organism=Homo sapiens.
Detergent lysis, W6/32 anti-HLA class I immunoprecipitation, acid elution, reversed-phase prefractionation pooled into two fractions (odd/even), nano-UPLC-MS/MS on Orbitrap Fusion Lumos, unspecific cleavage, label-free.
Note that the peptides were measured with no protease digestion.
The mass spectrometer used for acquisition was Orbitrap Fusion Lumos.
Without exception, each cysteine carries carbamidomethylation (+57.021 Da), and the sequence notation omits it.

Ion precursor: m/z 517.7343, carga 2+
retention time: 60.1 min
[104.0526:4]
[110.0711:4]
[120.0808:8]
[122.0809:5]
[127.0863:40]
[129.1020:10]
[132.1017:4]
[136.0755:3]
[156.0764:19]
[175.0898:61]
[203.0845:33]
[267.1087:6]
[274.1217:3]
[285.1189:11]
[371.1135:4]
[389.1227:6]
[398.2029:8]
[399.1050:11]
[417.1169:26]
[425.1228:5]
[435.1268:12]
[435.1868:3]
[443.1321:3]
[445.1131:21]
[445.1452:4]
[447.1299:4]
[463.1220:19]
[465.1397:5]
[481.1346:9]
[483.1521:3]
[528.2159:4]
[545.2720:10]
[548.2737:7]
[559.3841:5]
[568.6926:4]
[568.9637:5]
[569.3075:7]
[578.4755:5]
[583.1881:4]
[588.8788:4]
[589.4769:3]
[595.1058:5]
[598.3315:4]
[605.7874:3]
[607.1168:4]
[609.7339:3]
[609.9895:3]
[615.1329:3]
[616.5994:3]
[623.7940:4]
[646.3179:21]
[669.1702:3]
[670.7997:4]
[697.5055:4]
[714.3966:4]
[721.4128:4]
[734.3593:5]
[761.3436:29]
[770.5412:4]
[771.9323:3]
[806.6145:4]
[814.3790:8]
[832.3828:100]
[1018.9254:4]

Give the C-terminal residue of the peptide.
The residue is histidine (H).

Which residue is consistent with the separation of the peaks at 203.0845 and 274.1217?
The distance between the peaks is 71.0372, which fits the residue mass of alanine (A), 71.0371.

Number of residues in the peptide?
It has 9 residues.

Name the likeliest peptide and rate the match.
AMADTFLEH (firm)

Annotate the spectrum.
104.0526: imm(M)
110.0711: imm(H)
120.0808: imm(F)
156.0764: y(1)+
175.0898: a(2)+
203.0845: b(2)+
267.1087: y(2)-H2O+
274.1217: b(3)+
285.1189: y(2)+
398.2029: y(3)+
435.1868: int(ADTF)
545.2720: y(4)+
646.3179: y(5)+
761.3436: y(6)+
814.3790: y(7)-H2O+
832.3828: y(7)+

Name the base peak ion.
The peak at m/z 832.3828 belongs to y(7)+, i.e. the last 7 residues (ADTFLEH), charge 1+.